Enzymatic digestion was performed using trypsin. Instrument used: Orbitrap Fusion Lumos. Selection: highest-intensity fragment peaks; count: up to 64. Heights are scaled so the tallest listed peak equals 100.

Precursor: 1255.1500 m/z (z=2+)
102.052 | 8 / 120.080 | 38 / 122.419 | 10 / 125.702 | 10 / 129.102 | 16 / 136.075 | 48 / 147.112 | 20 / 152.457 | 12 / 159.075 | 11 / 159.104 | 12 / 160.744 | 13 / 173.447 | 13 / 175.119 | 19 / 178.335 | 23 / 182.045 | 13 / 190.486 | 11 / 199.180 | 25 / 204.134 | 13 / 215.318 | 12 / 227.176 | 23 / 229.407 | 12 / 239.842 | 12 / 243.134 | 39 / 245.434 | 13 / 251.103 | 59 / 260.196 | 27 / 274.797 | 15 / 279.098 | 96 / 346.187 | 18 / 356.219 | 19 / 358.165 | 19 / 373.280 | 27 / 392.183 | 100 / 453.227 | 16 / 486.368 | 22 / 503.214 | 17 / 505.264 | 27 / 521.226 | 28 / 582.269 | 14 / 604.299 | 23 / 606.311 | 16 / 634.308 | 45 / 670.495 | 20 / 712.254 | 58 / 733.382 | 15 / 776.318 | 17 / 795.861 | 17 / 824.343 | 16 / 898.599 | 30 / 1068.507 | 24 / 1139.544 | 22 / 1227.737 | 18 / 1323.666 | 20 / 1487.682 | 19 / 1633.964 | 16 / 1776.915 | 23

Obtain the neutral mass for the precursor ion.
2508.285 Da, which is the difference m/z − 1.00728 multiplied by 2.

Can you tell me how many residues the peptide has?
22 residues.

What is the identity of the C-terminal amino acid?
Lysine (K)

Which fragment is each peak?
129.102 = y1-H2O, 136.075 = Imm-Y, 147.112 = y1, 199.180 = int(IL-CO), 227.176 = int(IL), 243.134 = int(LE), 251.103 = a2, 260.196 = y2, 279.098 = b2, 356.219 = int(ILE), 373.280 = y3, 392.183 = b3, 486.368 = y4, 505.264 = b4, 606.311 = a5, 634.308 = b5, 670.495 = y6, 733.382 = b6, 898.599 = y8, 1776.915 = y16

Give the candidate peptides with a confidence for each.
1) DYILEVEEGSDMMVLDALILLK, 99%

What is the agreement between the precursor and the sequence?
m/z (calc) = 1255.1444; error = +4.4 ppm.

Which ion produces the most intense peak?
The ion b3 gives the peak at m/z 392.183; it corresponds to the first 3 residues (DYI), charge 1+.

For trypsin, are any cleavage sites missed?
The peptide contains none.

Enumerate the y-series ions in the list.
y1, y2, y3, y4, y6, y8 and y16.